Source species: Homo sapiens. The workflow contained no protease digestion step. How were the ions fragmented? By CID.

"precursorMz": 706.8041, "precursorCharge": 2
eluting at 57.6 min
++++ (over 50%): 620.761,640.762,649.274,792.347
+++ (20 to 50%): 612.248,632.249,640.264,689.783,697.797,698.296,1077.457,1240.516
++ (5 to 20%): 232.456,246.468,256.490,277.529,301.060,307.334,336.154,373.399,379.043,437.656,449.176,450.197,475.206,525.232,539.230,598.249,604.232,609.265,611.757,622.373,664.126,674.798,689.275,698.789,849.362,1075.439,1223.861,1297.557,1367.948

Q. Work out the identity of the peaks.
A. {"336.154": "y(3)", "450.197": "y(4)", "475.206": "b(4)", "792.347": "b(7)", "849.362": "b(8)", "1077.457": "b(11)", "539.230": "b(11)²⁺", "1240.516": "b(12)", "620.761": "b(12)²⁺", "1297.557": "b(13)", "649.274": "b(13)²⁺", "604.232": "y(7)-NH3", "612.248": "b(6)-NH3", "611.757": "b(12)-H2O²⁺", "640.264": "b(13)-H2O²⁺", "640.762": "b(13)-NH3²⁺", "697.797": "prec-H2O²⁺", "698.296": "prec-NH3²⁺"}

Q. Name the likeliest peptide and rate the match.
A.
- RNM(+15.99)GGPYGGGNYGP, probability 0.99

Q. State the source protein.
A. Heterogeneous nuclear ribonucleoproteins A2/B1 (HNRNPA2B1, P22626), residues 325 to 338.

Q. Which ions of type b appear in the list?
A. b4, b7, b8, b11, b12 and b13.